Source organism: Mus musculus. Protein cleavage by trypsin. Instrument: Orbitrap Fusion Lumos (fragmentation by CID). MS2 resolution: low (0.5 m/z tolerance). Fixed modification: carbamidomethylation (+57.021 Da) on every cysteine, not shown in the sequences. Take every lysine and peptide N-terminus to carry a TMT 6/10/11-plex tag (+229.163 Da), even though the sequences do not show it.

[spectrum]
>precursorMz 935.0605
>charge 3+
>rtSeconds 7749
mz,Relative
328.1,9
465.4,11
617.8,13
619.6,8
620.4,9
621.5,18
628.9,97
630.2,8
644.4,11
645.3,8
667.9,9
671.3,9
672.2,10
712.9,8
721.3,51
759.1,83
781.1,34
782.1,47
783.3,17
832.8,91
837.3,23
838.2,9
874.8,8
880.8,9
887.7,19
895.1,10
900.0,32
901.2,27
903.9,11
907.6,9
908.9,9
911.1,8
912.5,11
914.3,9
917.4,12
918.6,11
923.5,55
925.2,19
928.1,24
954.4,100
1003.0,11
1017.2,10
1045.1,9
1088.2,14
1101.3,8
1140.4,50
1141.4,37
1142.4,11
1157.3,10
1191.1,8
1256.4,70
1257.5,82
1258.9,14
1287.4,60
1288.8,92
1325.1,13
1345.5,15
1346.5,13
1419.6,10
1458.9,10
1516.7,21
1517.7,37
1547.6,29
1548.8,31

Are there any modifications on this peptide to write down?
None.

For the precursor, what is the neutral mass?
Using (m/z − 1.00728) × 3, the mass is 2802.160 Da.

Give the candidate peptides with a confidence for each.
EMMCFPDFPYPDDFPNFMHH (99%)

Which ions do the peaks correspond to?
mz,ion
628.9,y10++
832.8,y13++
759.1,y12++
1256.4,y10
1287.4,b8
1140.4,b7
782.1,y6
1141.4,b7 isotope
781.1,b4
1548.8,b10 isotope
1547.6,b10
928.1,b5
1516.7,y12
783.3,y6 isotope
465.4,y7++
644.4,b8++
1157.3,y18++
1419.6,y11
880.8,b12++ or y14-H2O++